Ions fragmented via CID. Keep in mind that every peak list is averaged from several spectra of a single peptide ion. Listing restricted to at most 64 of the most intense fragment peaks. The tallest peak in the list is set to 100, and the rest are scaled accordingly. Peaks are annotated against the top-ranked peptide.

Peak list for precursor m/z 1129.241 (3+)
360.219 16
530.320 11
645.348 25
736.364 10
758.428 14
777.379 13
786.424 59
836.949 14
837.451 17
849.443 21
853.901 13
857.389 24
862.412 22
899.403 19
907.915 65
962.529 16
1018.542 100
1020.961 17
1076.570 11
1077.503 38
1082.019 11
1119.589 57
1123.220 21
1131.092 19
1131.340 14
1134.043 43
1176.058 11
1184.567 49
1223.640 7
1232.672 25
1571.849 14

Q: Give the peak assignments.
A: y3 +VNK (360.219), y5 +GI (530.320), y6 +D (645.348), y7 +L (758.428), y9 +PY (1018.542), y10 +T (1119.589), y11 +L (1232.672), y14 +PEI (1571.849), y14^2 (786.424), y15^2 +T (836.949), y19^2 (1082.019), b8 (736.364), b9 +I (849.443), b10 +L (962.529), b11 +N (1076.570), b12 +F (1223.640), b15^2 +SEN (777.379), b16^2 +C[Carbamidomethyl] (857.389), b17^2 +T (907.915), b19^2 +PE (1020.961), b20^2 +I (1077.503), b21^2 +L (1134.043), b22^2 +T (1184.567), b17-17^2 (899.403), b22-17^2 (1176.058), p-18^3 (1123.220), y15^2 13C (837.451)

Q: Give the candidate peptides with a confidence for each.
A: VQAHAASAILNFSENC[Carbamidomethyl]TPEILTPYLDGIVNK
Est. probability: 99%

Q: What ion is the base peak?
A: That peak, m/z 1018.542, is y9: the last 9 residues (PYLDGIVNK), charge 1+.

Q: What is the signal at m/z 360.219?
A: Ion y3 is the peak at m/z 360.219: the last 3 residues (VNK), charge 1+.